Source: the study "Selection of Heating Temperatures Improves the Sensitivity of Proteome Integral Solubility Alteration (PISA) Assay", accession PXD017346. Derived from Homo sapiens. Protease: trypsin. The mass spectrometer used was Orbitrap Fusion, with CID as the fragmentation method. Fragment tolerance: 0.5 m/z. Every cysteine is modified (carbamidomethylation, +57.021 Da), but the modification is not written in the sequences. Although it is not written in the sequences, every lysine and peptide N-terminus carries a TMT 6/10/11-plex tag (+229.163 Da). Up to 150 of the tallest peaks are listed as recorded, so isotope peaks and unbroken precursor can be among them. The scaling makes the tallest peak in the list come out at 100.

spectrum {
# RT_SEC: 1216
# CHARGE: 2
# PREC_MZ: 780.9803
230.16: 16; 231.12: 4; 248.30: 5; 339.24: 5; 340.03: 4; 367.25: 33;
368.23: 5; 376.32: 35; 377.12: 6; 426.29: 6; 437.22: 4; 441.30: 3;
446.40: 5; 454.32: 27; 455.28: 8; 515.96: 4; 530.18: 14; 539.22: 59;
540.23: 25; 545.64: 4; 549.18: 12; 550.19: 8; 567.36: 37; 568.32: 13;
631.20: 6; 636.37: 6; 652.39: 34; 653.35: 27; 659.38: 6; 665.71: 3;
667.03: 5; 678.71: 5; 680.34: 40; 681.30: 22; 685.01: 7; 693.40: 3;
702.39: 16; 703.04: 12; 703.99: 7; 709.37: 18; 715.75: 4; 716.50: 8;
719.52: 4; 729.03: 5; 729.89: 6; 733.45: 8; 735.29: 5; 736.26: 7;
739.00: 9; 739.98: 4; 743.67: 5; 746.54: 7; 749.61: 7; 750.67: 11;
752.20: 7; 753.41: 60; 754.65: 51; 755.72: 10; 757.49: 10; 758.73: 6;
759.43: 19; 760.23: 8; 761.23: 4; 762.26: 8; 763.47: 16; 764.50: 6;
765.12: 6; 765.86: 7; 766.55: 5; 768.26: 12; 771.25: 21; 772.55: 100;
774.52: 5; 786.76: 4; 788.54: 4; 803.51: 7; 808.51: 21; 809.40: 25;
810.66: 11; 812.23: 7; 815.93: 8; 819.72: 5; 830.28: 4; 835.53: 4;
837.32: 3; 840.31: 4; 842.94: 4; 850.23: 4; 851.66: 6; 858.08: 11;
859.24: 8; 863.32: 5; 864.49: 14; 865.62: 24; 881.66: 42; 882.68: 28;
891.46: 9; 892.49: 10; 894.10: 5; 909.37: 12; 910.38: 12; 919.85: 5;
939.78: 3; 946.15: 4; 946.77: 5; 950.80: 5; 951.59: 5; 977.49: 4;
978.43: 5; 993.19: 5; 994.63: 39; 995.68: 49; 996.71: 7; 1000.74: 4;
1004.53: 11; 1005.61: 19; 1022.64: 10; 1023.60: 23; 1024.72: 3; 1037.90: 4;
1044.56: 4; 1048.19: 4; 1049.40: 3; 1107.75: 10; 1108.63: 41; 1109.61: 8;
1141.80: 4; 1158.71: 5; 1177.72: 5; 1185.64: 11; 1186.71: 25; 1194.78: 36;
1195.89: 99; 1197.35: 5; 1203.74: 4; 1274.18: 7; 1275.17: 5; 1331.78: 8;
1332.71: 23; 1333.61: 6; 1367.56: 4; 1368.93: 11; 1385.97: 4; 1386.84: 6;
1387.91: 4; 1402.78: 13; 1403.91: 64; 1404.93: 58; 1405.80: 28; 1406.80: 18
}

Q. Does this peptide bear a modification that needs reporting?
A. None to report.

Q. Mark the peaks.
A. 376.32 = y1 +K; 652.39 = y3 +LY; 753.41 = y4 +T; 881.66 = y5 +Q; 994.63 = y6 +L; 1107.75 = y7 +L; 1194.78 = y8 +S; 367.25 = b1 +H; 454.32 = b2 +S; 567.36 = b3 +L; 680.34 = b4 +L; 808.51 = b5 +Q; 1022.64 = b7 +TL; 1185.64 = b8 +Y; 864.49 = y5-NH3; 1177.72 = y8-NH3; 891.46 = b6-H2O; 892.49 = b6-NH3; 1005.61 = b7-NH3; 339.24 = a1; 426.29 = a2; 539.22 = y2 or a3; 368.23 = b1 isotope; 455.28 = b2 isotope; 568.32 = b3 isotope; 681.30 = b4 isotope; 882.68 = y5 isotope

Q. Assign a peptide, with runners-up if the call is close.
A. HSLLQTLYK (near certain)

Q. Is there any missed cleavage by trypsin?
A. No.

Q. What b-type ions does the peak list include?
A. b1, b2, b3, b4, b5, b7 and b8.

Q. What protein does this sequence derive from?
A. Ran GTPase-activating protein 1 (RANGAP1, P46060), residues 578 to 586.